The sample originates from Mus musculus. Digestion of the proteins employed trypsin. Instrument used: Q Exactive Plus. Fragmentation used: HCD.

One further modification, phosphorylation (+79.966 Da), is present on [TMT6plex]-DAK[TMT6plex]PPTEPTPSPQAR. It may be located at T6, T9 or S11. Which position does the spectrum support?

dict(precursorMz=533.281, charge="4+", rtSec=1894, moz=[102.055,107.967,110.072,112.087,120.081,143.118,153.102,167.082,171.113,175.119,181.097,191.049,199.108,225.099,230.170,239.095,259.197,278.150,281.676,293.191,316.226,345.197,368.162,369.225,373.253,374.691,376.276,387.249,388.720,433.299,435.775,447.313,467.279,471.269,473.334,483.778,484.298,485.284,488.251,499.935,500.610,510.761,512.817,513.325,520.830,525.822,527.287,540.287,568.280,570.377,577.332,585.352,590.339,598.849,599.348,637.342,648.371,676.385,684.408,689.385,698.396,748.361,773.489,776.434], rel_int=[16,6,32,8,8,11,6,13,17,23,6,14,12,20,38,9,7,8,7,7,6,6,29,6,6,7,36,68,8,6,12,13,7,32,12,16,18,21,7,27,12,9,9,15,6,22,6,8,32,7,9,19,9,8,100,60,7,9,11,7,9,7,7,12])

The site is S11, and the peptide is written [TMT6plex]-DAK[TMT6plex]PPTEPTPS[Phospho]PQAR. Placement on S11 fits y6++ at 368.162 and b9++ at 698.396; placement on T9 does not. y6++ at 368.162, b7++ at 599.348 and b9++ at 698.396: consistent with S11, not with T6.

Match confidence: confident, 99%
Matched peaks: 102.055 imm(E); 112.087 imm(R-NH3); 171.113 internal PT-CO; 175.119 y1; 181.097 internal PT-H2O; 199.108 internal PT; 230.170 cleaved tag; 345.197 b1; 368.162 y6++; 387.249 b3++; 435.775 b4++; 471.269 y4; 484.298 b5++; 525.822 b6-H2O++; 540.287 y5-H3PO4; 590.339 b7-H2O++; 599.348 b7++; 637.342 y6-H3PO4; 689.385 b9-H2O++; 698.396 b9++; 773.489 b3